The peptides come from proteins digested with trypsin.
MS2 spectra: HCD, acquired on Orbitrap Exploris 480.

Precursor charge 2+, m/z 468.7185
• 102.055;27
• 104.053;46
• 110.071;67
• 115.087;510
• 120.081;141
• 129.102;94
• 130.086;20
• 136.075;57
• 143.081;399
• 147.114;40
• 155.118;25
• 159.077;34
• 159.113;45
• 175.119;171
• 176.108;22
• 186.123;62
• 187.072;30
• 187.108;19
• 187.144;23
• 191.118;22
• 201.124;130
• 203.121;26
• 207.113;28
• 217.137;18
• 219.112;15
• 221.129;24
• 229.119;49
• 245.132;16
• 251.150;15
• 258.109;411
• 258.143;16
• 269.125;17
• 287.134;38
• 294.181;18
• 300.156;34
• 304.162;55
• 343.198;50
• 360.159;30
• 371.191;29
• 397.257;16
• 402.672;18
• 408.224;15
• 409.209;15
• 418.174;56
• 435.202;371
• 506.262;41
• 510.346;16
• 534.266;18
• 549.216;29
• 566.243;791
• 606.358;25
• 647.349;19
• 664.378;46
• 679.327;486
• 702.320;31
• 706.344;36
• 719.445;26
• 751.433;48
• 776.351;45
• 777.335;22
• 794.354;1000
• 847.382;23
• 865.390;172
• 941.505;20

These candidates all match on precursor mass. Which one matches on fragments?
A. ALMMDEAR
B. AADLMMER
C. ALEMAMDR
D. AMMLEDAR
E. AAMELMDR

AADLMMER, labeled B.

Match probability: 99%
Interpreted peaks:
* 102.055 = imm E
* 104.053 = imm M
* 115.087 = a2
* 143.081 = b2
* 159.077 = internal AD-CO
* 175.119 = y1
* 187.072 = internal AD
* 201.124 = internal DL-CO
* 217.137 = internal LM-CO
* 229.119 = internal DL
* 245.132 = internal LM
* 258.109 = b3
* 287.134 = y2-NH3
* 300.156 = internal ADL
* 304.162 = y2
* 343.198 = a4
* 360.159 = internal DLM
* 371.191 = b4
* 418.174 = y3-NH3
* 435.202 = y3
* 549.216 = y4-NH3
* 566.243 = y4
* 679.327 = y5
* 794.354 = y6
* 847.382 = y7-H2O
* 865.390 = y7